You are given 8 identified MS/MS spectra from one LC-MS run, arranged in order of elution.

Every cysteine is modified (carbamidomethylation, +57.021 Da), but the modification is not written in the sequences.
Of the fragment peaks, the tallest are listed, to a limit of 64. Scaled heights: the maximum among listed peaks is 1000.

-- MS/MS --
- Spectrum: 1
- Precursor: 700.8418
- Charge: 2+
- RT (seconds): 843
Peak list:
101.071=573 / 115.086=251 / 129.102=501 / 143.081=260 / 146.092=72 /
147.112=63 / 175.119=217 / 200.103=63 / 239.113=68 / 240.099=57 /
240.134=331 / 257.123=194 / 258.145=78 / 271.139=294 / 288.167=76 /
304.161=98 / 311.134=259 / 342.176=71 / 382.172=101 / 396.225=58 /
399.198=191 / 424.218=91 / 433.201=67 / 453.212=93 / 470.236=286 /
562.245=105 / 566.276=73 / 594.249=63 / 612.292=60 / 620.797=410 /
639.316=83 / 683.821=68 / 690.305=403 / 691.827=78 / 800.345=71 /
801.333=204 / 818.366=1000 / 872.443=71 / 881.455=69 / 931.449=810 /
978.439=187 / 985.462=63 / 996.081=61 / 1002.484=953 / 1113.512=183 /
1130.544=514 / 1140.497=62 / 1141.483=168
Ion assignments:
818.366,y6
1002.484,y8
931.449,y7
101.071,imm(Q)
1130.544,y9
620.797,y10-H2O++
690.305,y5
271.139,b3
470.236,b5
143.081,b2
115.086,a2
175.119,y1
801.333,y6-NH3
257.123,internal QQ
399.198,b4
1113.512,y9-NH3
562.245,y4
382.172,b4-NH3
304.161,y2
453.212,b5-NH3
800.345,y6-H2O
433.201,y3
985.462,y8-NH3
200.103,internal AQ
Possible identities: {"AAQQAIQQEEER": "99%"}
Molecular formula: C56H93N19O23; Mass error: -0.1 ppm; Matched intensity: 73%; Precursor neutral mass: 1399.669 Da

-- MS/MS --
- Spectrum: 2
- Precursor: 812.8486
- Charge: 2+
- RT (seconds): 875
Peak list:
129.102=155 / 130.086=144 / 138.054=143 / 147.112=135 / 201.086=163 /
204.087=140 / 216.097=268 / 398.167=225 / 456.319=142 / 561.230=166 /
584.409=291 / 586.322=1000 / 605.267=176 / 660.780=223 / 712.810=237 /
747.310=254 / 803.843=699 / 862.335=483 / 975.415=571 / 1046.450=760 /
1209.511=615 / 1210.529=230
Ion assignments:
1046.450,y9
803.843,prec-H2O++
1209.511,y10
975.415,y8
862.335,y7
216.097,internal SQ
747.310,y6
712.810,y12++
398.167,b4-H2O
660.780,y11-NH3++
605.267,y10++
561.230,b5-H2O
201.086,b2
129.102,y1-H2O
130.086,y1-NH3
147.112,y1
Possible identities: {"EASQYAIDHCTSDK": "99%"}
Molecular formula: C66H101N19O27S; Mass error: -0.5 ppm; Matched intensity: 73%; Precursor neutral mass: 1623.683 Da

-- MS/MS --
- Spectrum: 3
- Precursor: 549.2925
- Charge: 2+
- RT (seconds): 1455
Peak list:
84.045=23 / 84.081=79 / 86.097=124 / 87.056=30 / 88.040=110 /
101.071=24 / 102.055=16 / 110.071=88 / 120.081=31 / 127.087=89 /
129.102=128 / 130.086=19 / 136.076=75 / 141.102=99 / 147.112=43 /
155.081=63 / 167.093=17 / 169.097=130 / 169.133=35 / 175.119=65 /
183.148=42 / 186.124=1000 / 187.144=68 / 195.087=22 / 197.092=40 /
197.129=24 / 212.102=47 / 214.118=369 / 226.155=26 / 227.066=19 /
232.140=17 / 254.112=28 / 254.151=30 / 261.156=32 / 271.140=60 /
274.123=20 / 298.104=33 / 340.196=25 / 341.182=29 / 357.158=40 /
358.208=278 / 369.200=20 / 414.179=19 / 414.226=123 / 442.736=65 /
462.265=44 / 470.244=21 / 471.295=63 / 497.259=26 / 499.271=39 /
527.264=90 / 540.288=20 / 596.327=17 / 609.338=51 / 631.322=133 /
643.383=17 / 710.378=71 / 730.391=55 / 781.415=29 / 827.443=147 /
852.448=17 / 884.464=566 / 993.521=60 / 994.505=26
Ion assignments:
186.124,a2
884.464,y8
214.118,b2
358.208,y3
827.443,y7
631.322,y5
129.102,y1-H2O
86.097,imm(L/I)
414.226,y7++
127.087,internal GP-CO
84.081,imm(K-NH3)
442.736,y8++
471.295,y4
155.081,internal GP
271.140,b3
730.391,y6
212.102,internal PN
147.112,y1
357.158,internal PVC
197.092,b2-NH3
169.133,internal PV-CO
261.156,y2
254.151,internal VGP
87.056,a1
341.182,y3-NH3
254.112,b3-NH3
340.196,y3-H2O
197.129,internal PV
470.244,internal PVCL
540.288,prec-H2O++
274.123,internal CL
130.086,y1-NH3
414.179,internal GPVC
Possible identities: {"NVGPVCLPNK": "99%"}
Molecular formula: C47H80N14O14S; Mass error: +0.5 ppm; Matched intensity: 73%; Precursor neutral mass: 1096.570 Da

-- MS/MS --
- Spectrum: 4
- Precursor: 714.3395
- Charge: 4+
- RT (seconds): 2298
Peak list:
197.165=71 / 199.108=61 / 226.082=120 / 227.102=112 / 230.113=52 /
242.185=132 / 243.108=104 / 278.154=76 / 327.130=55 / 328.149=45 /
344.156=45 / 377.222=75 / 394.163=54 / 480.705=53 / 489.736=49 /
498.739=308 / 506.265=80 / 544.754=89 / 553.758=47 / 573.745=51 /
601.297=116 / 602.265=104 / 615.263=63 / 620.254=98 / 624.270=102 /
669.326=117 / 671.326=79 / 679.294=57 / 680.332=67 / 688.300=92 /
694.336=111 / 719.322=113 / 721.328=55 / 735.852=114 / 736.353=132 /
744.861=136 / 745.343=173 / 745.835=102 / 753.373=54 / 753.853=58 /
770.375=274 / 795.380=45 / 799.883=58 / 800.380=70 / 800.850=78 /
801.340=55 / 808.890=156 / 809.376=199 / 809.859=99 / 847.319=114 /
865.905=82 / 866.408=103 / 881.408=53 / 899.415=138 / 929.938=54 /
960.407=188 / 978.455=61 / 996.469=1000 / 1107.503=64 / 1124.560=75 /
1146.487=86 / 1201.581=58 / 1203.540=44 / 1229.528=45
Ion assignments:
996.469,y8
498.739,y8++
770.375,y6
808.890,b13++
899.415,y7
744.861,b12++
242.185,b2
736.353,b12-NH3++
669.326,y5
601.297,b10++
735.852,b12-H2O++
719.322,internal PETYEV
227.102,internal PE
694.336,b11++
243.108,internal QN
866.408,b14++ isotope
620.254,internal PETYE
544.754,b9++
865.905,b14++
506.265,y4
278.154,y2
377.222,y3
800.380,b13-NH3++
1107.503,y9-NH3
199.108,internal PE-CO
978.455,b16++
799.883,b13-H2O++
1201.581,b10
394.163,internal ETY
929.938,b15++
881.408,y7-H2O
230.113,internal TQ
489.736,y8-H2O++
553.758,y9-H2O++
328.149,internal PET
344.156,internal TQN
Possible identities: {"KIPGTCMYHIWTQNQPETYEVMK": "99%"}
Molecular formula: C127H192N32O37S3; Mass error: +0.0 ppm; Matched intensity: 65%; Precursor neutral mass: 2853.329 Da

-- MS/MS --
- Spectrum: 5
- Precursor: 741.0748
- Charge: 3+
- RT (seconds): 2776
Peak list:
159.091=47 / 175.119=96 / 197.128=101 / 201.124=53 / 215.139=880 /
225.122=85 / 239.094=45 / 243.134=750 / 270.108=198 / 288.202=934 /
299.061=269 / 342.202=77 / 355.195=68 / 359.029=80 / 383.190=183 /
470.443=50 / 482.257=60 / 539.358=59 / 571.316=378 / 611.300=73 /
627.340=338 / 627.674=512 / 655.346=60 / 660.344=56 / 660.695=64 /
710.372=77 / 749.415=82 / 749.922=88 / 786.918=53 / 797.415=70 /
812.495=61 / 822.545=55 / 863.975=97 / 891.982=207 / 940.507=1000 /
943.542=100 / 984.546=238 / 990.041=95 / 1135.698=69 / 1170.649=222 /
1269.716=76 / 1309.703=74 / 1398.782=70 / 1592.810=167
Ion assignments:
940.507,y18++
288.202,y2
215.139,a2
243.134,b2
627.674,y18+++ isotope
571.316,y5
627.340,y18+++
984.546,y9
1170.649,y11
891.982,y17++
270.108,internal PGD
383.190,internal PGDI
197.128,internal VP
175.119,y1
990.041,y19++
749.922,y14++ isotope
225.122,b2-H2O
749.415,y14++
342.202,b3
1269.716,y12
611.300,b6
812.495,y7
482.257,internal PGDIV
Possible identities: {"EIVPGDIVEVSVGDKIPADIR": "99%"}
Molecular formula: C98H165N25O33; Mass error: +1.1 ppm; Matched intensity: 80%; Precursor neutral mass: 2220.203 Da

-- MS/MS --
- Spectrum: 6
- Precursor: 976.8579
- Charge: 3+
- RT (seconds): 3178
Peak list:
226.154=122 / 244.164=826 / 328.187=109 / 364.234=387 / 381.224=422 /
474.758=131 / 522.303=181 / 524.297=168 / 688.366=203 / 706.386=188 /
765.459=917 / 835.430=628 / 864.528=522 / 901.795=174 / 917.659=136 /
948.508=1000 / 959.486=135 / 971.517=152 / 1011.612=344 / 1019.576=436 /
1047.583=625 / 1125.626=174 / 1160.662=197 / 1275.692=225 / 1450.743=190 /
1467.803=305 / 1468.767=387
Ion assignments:
948.508,b8
765.459,y7
244.164,y2
835.430,b7
1047.583,b9
864.528,y8
381.224,y3
364.234,b3
1275.692,b11
1160.662,b10
1450.743,y13-NH3
706.386,b6
1125.626,y10
524.297,b9++
959.486,b17++
474.758,b8++
226.154,y2-H2O
328.187,internal VLD
Possible identities: {"LLHQDVEIVLDSVNNNNFVGTIIHPK": "99%"}
Molecular formula: C131H210N36O40; Mass error: +0.5 ppm; Matched intensity: 75%; Precursor neutral mass: 2927.552 Da

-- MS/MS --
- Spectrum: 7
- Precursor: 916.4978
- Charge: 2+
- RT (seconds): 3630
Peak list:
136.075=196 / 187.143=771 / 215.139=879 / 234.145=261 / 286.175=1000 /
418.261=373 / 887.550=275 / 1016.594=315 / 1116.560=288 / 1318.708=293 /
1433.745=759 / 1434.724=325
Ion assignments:
286.175,b3
215.139,b2
187.143,a2
1433.745,y14
418.261,y4
1016.594,y10
1318.708,y13
887.550,y9
234.145,y2
Possible identities: {"TLALDGNMETALLAALSK": "90%"}
Molecular formula: C79H138N20O27S; Mass error: +2.7 ppm; Matched intensity: 86%; Precursor neutral mass: 1830.981 Da

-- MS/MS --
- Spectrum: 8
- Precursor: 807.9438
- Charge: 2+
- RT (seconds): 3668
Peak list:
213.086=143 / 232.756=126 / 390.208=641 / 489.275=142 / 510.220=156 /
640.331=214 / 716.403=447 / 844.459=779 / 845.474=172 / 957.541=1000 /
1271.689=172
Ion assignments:
957.541,y9
844.459,y8
390.208,y4
716.403,y7
640.331,b6-H2O
1271.689,y12
213.086,b2-H2O
489.275,y5
Possible identities: {"ETLSNLIQNLVGASR": "90%"}
Molecular formula: C68H119N21O24; Mass error: -0.4 ppm; Matched intensity: 89%; Precursor neutral mass: 1613.873 Da

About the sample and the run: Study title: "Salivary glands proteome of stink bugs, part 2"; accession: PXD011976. The sample analysed here came from Nezara viridula. Recorded for this sample: material: salivary glands; sex and stage: mature female; extract: soluble protein extract, trypsin digest. Peptides were generated by digestion with trypsin. Tandem mass spectra were obtained on Q Exactive Plus.